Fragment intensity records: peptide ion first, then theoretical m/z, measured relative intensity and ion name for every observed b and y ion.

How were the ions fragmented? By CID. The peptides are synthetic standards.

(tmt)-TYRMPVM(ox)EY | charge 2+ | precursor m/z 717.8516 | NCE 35
(311.124,200) [y(2)]
(331.218,800) [b(1)]
(391.215,200) [b(4)²⁺]
(439.741,400) [b(5)²⁺]
(458.159,800) [y(3)]
(471.215,700) [y(7)²⁺]
(489.276,2300) [b(6)²⁺]
(494.281,500) [b(2)]
(552.746,200) [y(8)²⁺]
(557.228,200) [y(4)]
(562.793,3101) [b(7)²⁺]
(627.315,10000) [b(8)²⁺]
(650.382,2100) [b(3)]
(654.280,2100) [y(5)]
(781.423,1899) [b(4)]
(785.321,800) [y(6)]
(878.476,300) [b(5)]
(941.422,500) [y(7)]
(977.544,1899) [b(6)]
(1104.485,1100) [y(8)]
(1124.579,700) [b(7)]
(1253.622,100) [b(8)]

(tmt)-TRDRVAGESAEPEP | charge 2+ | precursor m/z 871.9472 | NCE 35
(331.218,100) [b(1)]
(342.166,300) [y(3)]
(487.319,300) [b(2)]
(493.291,100) [b(7)²⁺]
(542.246,100) [y(5)]
(557.812,1400) [b(8)²⁺]
(571.278,200) [y(11)²⁺]
(601.328,500) [b(9)²⁺]
(602.346,2100) [b(3)]
(628.791,600) [y(12)²⁺]
(629.278,200) [y(6)]
(636.847,1200) [b(10)²⁺]
(701.368,9199) [b(11)²⁺]
(749.894,600) [b(12)²⁺]
(758.447,500) [b(4)]
(814.416,10000) [b(13)²⁺]
(815.342,700) [y(8)]
(928.553,200) [b(6)]
(1114.617,400) [b(8)]
(1141.548,2100) [y(11)]
(1256.575,400) [y(12)]
(1272.686,200) [b(10)]
(1401.728,100) [b(11)]

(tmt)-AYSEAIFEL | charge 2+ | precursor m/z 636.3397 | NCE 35
(261.145,1000) [y(2)]
(408.213,3201) [y(3)]
(464.271,400) [b(2)]
(521.297,600) [y(4)]
(551.303,400) [b(3)]
(592.334,600) [y(5)]
(680.345,200) [b(4)]
(751.382,1600) [b(5)]
(864.466,10000) [b(6)]
(1011.535,3601) [b(7)]
(1140.578,200) [b(8)]

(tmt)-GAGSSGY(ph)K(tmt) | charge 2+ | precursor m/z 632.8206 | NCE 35
(287.192,1600) [b(1)]
(358.229,3101) [b(2)]
(376.276,6299) [y(1)]
(382.183,300) [y(4)²⁺]
(415.250,2700) [b(3)]
(425.699,500) [y(5)²⁺]
(454.210,300) [y(6)²⁺]
(489.728,1700) [y(7)²⁺]
(502.282,3799) [b(4)]
(589.314,10000) [b(5)]
(619.305,4299) [y(2)]
(646.336,600) [b(6)]
(676.327,2700) [y(3)]
(763.359,2800) [y(4)]
(850.391,1801) [y(5)]
(889.365,1801) [b(7)]
(907.412,2600) [y(6)]
(978.450,900) [y(7)]

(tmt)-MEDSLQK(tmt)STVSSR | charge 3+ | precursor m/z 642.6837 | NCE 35
(262.151,100) [y(2)]
(349.183,200) [y(3)]
(361.211,500) [b(1)]
(448.251,500) [y(4)]
(490.253,800) [b(2)]
(497.298,500) [y(7)²⁺]
(549.299,500) [y(5)]
(561.327,600) [y(8)²⁺]
(605.280,5698) [b(3)]
(617.869,400) [y(9)²⁺]
(636.331,1500) [y(6)]
(645.860,300) [b(7)²⁺]
(661.385,10000) [y(10)²⁺]
(689.376,700) [b(8)²⁺]
(692.312,700) [b(4)]
(718.899,1899) [y(11)²⁺]
(739.900,1801) [b(9)²⁺]
(783.420,1200) [y(12)²⁺]
(789.434,1600) [b(10)²⁺]
(805.396,600) [b(5)]
(832.950,900) [b(11)²⁺]
(876.466,3000) [b(12)²⁺]
(933.455,300) [b(6)]
(993.589,200) [y(7)]

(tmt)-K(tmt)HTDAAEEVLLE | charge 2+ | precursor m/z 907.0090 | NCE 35
(541.822,400) [b(6)²⁺]
(587.428,200) [b(1)]
(606.343,800) [b(7)²⁺]
(670.864,3000) [b(8)²⁺]
(720.398,7598) [b(9)²⁺]
(724.487,100) [b(2)]
(776.940,10000) [b(10)²⁺]
(833.482,3501) [b(11)²⁺]
(940.562,700) [b(4)]
(1011.599,100) [b(5)]
(1082.636,100) [b(6)]
(1211.678,100) [b(7)]
(1439.789,100) [b(9)]

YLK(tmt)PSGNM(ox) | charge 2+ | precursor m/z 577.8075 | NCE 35
(277.155,200) [b(2)]
(280.096,200) [y(2)]
(337.118,300) [y(3)]
(424.150,200) [y(4)]
(439.734,2600) [y(6)²⁺]
(495.285,1300) [b(7)²⁺]
(496.276,600) [y(7)²⁺]
(521.202,10000) [y(5)]
(634.413,9600) [b(3)]
(818.497,300) [b(5)]
(875.519,300) [b(6)]
(878.460,800) [y(6)]
(989.562,400) [b(7)]

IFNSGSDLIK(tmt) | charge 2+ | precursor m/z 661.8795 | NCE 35
(261.160,400) [b(2)]
(375.203,700) [b(3)]
(376.276,10000) [y(1)]
(431.266,100) [y(6)²⁺]
(462.235,500) [b(4)]
(474.782,200) [y(7)²⁺]
(489.360,5898) [y(2)]
(519.256,800) [b(5)]
(531.803,1600) [y(8)²⁺]
(602.444,2100) [y(3)]
(605.337,1000) [y(9)²⁺]
(606.288,400) [b(6)]
(717.471,1700) [y(4)]
(721.315,900) [b(7)]
(804.503,1600) [y(5)]
(834.399,1200) [b(8)]
(861.524,2000) [y(6)]
(947.483,2500) [b(9)]
(948.556,2700) [y(7)]
(1062.599,900) [y(8)]

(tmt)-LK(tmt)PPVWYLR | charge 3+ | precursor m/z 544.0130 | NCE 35
(175.119,1100) [y(1)]
(288.203,200) [y(2)]
(343.254,1400) [b(1)]
(350.760,5498) [b(2)²⁺]
(399.286,800) [b(3)²⁺]
(417.237,200) [y(6)²⁺]
(451.266,300) [y(3)]
(465.763,1100) [y(7)²⁺]
(497.347,5698) [b(5)²⁺]
(590.386,7700) [b(6)²⁺]
(637.346,1200) [y(4)]
(644.392,3701) [y(8)²⁺]
(671.918,8999) [b(7)²⁺]
(700.512,2400) [b(2)]
(728.460,4500) [b(8)²⁺]
(736.414,10000) [y(5)]
(833.467,1100) [y(6)]
(930.520,4700) [y(7)]
(993.686,200) [b(5)]

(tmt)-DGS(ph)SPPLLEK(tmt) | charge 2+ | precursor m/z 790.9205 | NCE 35
(345.197,1700) [b(1)]
(376.276,2700) [y(1)]
(402.219,900) [b(2)]
(463.300,300) [y(6)²⁺]
(505.318,1600) [y(2)]
(506.816,400) [y(7)²⁺]
(569.217,200) [b(3)]
(618.402,1500) [y(3)]
(656.249,600) [b(4)]
(731.486,400) [y(4)]
(753.302,600) [b(5)]
(828.539,1801) [y(5)]
(925.592,10000) [y(6)]
(963.439,700) [b(7)]
(1012.624,8398) [y(7)]
(1076.523,800) [b(8)]
(1179.622,100) [y(8)]
(1205.565,1200) [b(9)]
(1236.644,700) [y(9)]